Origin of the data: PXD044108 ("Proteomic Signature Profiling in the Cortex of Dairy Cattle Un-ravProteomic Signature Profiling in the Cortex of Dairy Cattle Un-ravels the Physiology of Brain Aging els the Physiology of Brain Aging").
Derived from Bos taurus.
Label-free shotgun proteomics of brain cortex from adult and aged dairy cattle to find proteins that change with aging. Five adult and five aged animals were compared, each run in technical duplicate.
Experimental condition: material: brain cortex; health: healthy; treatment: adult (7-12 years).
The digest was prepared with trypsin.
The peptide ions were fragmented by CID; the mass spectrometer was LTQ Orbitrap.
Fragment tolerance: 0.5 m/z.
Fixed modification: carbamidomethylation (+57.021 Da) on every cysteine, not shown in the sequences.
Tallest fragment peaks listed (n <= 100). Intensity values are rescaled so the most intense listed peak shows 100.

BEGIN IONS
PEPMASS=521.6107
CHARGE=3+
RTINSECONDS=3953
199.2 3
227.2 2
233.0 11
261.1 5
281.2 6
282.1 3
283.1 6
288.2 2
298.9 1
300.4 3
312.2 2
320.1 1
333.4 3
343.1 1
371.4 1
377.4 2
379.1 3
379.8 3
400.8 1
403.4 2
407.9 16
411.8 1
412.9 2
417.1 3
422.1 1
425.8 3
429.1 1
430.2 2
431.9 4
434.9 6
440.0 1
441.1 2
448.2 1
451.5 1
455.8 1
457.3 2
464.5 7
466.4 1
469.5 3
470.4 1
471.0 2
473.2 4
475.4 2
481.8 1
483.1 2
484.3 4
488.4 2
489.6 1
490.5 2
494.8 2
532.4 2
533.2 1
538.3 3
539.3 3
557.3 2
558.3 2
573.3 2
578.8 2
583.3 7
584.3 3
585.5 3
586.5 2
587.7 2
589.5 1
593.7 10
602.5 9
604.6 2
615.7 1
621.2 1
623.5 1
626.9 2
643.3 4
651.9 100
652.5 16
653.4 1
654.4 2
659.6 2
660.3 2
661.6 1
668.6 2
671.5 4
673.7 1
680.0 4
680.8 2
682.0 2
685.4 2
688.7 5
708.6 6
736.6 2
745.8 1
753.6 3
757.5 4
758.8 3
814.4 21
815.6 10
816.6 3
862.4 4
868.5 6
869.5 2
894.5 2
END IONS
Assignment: FIVQNVSAQKDGEK - secure, 98%
Modifications: none | Theoretical neutral mass: 1561.8100 Da | Share of listed intensity explained: 34% | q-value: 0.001 | Protein: Heat shock protein 105 kDa (HSPH1, Q0IIM3) | Location: 462-475 | Taxon: Bos taurus | Observed mass: 1561.810 Da
Peak labels: 233.0 (a(2)) | 261.1 (b(2)) | 431.9 (y(8)++) | 538.3 (y(10)++) | 593.7 (y(11)-H2O++ or y(11)-NH3++) | 602.5 (y(11)++) | 651.9 (y(12)++) | 862.4 (y(8))